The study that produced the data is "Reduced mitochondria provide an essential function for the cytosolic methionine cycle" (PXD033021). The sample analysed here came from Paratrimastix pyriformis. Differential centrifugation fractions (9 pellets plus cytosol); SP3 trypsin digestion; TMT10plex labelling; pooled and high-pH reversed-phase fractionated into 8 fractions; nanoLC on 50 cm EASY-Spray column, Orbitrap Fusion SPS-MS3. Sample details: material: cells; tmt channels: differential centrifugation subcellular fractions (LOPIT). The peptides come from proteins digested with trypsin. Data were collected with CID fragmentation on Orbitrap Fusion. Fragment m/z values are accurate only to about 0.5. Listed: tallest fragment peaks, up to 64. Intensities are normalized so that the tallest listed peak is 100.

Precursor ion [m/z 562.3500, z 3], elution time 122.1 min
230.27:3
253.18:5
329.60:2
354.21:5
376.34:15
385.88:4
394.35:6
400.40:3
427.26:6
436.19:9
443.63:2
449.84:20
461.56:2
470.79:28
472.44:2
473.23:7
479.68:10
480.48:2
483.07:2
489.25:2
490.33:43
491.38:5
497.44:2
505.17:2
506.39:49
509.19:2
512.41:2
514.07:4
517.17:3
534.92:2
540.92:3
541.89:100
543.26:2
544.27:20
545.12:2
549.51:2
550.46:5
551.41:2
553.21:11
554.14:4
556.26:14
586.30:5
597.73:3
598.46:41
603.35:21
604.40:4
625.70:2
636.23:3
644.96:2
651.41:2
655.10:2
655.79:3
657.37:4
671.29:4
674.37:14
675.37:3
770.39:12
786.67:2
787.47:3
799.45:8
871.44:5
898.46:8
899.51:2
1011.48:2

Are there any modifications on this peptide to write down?
Yes - a TMT 6/10/11-plex tag on the N-terminus and a TMT 6/10/11-plex tag on K13.

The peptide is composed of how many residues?
13 residues in total.

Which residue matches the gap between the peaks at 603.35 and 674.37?
They sit 71.02 apart, and that matches alanine (A) (residue mass 71.04).

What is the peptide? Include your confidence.
1. [TMT6plex]-AAAALGDVIALNK[TMT6plex] [99%]

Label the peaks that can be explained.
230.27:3 ?
253.18:5 ?
329.60:2 ?
354.21:5 b2-H2O
376.34:15 y1
385.88:4 ?
394.35:6 y5 2+
400.40:3 b7 2+
427.26:6 ?
436.19:9 ?
443.63:2 ?
449.84:20 b8 2+
461.56:2 ?
470.79:28 ?
472.44:2 ?
473.23:7 y2-NH3
479.68:10 ?
480.48:2 ?
483.07:2 ?
489.25:2 ?
490.33:43 y2
491.38:5 y2 isotope
497.44:2 ?
505.17:2 ?
506.39:49 b9 2+
509.19:2 ?
512.41:2 ?
514.07:4 ?
517.17:3 ?
534.92:2 ?
540.92:3 ?
541.89:100 b10 2+
543.26:2 ?
544.27:20 ?
545.12:2 ?
549.51:2 ?
550.46:5 ?
551.41:2 ?
553.21:11 ?
554.14:4 ?
556.26:14 parent-H2O 3+
586.30:5 ?
597.73:3 ?
598.46:41 b11 2+
603.35:21 y3
604.40:4 y3 isotope
625.70:2 ?
636.23:3 ?
644.96:2 ?
651.41:2 ?
655.10:2 ?
655.79:3 ?
657.37:4 ?
671.29:4 ?
674.37:14 y4
675.37:3 y4 isotope
770.39:12 y5-NH3
786.67:2 ?
787.47:3 y5
799.45:8 b7
871.44:5 ?
898.46:8 b8
899.51:2 b8 isotope
1011.48:2 ?

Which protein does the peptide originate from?
D-alanine--D-alanine ligase (PAPYR_1583, A0ABQ8URX6), residues 413 to 425.

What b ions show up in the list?
b7, b8, b9, b10 and b11.

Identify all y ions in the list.
y1, y2, y3, y4 and y5.